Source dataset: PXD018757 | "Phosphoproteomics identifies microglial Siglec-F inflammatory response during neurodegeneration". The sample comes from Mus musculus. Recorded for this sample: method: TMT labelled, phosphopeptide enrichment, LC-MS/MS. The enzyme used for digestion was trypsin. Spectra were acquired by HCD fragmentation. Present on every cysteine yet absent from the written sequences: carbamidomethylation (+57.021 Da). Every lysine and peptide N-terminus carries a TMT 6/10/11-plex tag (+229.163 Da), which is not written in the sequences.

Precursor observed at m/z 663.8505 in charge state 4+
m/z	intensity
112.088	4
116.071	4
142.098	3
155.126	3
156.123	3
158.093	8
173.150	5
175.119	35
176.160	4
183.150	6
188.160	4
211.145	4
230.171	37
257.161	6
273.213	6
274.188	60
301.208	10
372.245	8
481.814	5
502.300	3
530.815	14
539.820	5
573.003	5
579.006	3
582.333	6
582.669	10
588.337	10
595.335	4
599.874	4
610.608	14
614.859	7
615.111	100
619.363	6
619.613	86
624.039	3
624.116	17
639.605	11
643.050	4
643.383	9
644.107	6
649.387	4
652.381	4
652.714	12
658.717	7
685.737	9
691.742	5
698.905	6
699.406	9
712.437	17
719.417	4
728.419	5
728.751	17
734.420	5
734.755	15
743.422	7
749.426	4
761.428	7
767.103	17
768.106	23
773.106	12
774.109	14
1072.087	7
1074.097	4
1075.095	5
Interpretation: AAFS[+79.9663]KDES[+79.9663]KEPIVEVR - 99%
Elemental formula: C103[13C]12H191N24[15N]3O39P2
Bond coverage: 7 of 15
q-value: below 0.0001
From protein: Neural cell adhesion molecule 1 (Ncam1, P13595)
Location: 767-782
Precursor neutral mass: 2651.373 Da
Order taken from the database: F3-S8, K9-E10, P11-I12, V13-E14
Annotation:
- 112.09: R-NH3 immonium
- 158.09: y1-NH3
- 175.12: y1
- 230.17: tag ion
- 257.16: y2-NH3
- 273.21: a1
- 274.19: y2
- 301.21: b1
- 372.25: b2
- 502.30: y4
- 530.82: b6-H3PO4 2+
- 588.34: b4-H3PO4
- 595.34: b7-H3PO4 2+
- 599.87: y8 2+
- 698.91: y10-H3PO4 2+
- 699.41: y10-H3PO4 2+ 13C
- 712.44: y6